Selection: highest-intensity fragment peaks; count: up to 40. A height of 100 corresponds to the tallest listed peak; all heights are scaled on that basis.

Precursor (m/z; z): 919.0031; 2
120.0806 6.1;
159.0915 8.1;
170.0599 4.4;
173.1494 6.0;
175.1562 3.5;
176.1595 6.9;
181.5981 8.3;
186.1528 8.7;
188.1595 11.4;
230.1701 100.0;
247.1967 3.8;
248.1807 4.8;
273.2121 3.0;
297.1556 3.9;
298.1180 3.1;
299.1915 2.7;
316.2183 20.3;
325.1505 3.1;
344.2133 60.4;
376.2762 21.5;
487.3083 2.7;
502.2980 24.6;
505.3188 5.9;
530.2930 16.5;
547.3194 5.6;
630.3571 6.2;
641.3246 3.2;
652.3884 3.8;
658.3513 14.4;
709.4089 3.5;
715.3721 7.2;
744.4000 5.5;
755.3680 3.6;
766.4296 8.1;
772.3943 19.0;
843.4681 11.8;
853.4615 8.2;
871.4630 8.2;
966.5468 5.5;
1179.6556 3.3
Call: [TMT6plex]-NWQGGVLSGGFEK[TMT6plex] (99%)
PTMs: a TMT 6/10/11-plex tag on the N-terminus and a TMT 6/10/11-plex tag on K13 | Mass error: -1.1 ppm | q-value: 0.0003 | Residues whose order the peaks leave open: none
Annotation:
- 120.0806: imm F
- 159.0915: imm W
- 230.1701: intact tag
- 316.2183: a1
- 344.2133: b1
- 376.2762: y1
- 487.3083: y2-18
- 502.2980: a2
- 505.3188: y2
- 530.2930: b2
- 630.3571: a3
- 641.3246: b3-17
- 652.3884: y3
- 658.3513: b3
- 709.4089: y4
- 715.3721: b4
- 744.4000: a5
- 755.3680: b5-17
- 766.4296: y5
- 772.3943: b5
- 843.4681: a6
- 853.4615: y6
- 871.4630: b6
- 966.5468: y7
- 1179.6556: y10

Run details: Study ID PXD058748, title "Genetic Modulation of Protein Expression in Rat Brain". Organism: Rattus norvegicus. The sample: material: whole brain. Protease for the digest: trypsin. The peptide ions were fragmented by HCD; the mass spectrometer was Orbitrap Fusion.